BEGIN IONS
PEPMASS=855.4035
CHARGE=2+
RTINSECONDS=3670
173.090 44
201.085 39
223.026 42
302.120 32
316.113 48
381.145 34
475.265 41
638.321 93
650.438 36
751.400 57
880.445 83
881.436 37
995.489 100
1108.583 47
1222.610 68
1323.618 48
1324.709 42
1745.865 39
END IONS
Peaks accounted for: 475.265 = y4, 638.321 = y5 +Y, 751.400 = y6 +I, 880.445 = y7 +E, 995.489 = y8 +D, 1108.583 = y9 +L, 1222.610 = y10 +N, 201.085 = b2 +AE, 316.113 = b3 +D, 173.090 = a2
First choice: AEDATNLDEIYVNSR (prob. 0.99)
Mods: none
Molecular formula: C71H112N20O29
Monoisotopic mass: 1708.7904 Da
Precursor mass error: +1.2 ppm
Matched intensity: 67%
Cleavages seen: 9 of 14
Precursor neutral mass: 1708.792 Da

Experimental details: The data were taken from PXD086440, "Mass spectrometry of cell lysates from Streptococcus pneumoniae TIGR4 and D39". Species listed for the study: Streptococcus pneumoniae TIGR4 and Streptococcus pneumoniae D39. Proteolysis: trypsin. Instrument = Q Exactive HF.